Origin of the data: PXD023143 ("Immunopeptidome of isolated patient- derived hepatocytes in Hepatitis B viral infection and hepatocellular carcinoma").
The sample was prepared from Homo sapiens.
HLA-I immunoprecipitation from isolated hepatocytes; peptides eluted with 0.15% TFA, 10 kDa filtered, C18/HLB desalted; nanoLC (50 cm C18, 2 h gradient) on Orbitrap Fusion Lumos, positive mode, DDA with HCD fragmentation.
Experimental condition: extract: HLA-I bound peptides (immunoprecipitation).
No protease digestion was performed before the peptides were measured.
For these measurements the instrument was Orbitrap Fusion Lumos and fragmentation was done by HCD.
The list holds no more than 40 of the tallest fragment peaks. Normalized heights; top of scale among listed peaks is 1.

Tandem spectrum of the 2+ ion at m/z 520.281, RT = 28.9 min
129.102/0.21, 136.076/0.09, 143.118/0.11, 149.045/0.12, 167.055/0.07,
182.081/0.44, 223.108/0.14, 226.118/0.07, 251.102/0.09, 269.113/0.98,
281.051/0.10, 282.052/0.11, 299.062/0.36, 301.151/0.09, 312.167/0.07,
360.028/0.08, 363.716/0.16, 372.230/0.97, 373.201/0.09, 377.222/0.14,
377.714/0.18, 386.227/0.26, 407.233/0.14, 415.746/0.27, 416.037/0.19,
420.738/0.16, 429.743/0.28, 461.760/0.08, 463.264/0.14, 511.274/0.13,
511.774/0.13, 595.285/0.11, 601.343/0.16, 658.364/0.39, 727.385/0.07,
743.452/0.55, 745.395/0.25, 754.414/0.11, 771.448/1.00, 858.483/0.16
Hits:
- RKSTQGISY (confident)
Modified residues: none
Monoisotopic mass: 1038.5458 Da
Bond coverage: 4 of 8
Protein's organism: Homo sapiens
Labelled peaks: 182.081 y1, 269.113 y2, 601.343 b5, 658.364 b6, 771.448 b7, 386.227 b7++, 858.483 b8, 429.743 b8++, 251.102 y2-H2O, 754.414 b7-NH3, 377.222 b7-H2O++, 377.714 b7-NH3++, 420.738 b8-H2O++, 743.452 a7, 511.274 precursor-H2O++, 136.076 immonium Y, 511.774 precursor-H2O++ isotope